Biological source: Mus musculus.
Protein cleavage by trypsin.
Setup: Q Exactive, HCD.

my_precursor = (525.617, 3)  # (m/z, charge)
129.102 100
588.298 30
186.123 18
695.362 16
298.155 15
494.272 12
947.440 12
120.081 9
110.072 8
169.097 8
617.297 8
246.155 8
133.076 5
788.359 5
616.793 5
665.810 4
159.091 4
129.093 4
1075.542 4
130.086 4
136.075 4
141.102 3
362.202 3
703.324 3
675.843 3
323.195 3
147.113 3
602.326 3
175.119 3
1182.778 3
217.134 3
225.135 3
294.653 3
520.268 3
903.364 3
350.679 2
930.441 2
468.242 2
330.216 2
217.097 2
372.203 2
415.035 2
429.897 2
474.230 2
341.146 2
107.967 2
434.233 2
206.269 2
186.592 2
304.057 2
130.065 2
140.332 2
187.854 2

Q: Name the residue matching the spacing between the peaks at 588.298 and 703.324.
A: Gap: 115.026 | Match: aspartate (D) | Residue mass: 115.027

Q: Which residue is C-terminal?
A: It is lysine (K).

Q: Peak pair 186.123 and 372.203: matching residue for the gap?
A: The two peaks differ by 186.080; this matches tryptophan (W), residue mass 186.079.

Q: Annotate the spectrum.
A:
147.113 → y1
362.202 → y3
588.298 → y5
294.653 → y5 2+
703.324 → y6
947.440 → y8
474.230 → y8 2+
1075.542 → y9
602.326 → y10 2+
695.362 → y11 2+
186.123 → b2
372.203 → b3
494.272 → b8 2+
129.102 → y1-H2O
130.086 → y1-NH3
169.097 → b2-NH3
341.146 → PEN internal
120.081 → imm(F)
159.091 → imm(W)

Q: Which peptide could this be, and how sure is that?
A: GKWKKPFDPENTK
Chance of being right: 0.99

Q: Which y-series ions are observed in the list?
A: y1, y3, y5, y6, y8, y9, y10 and y11.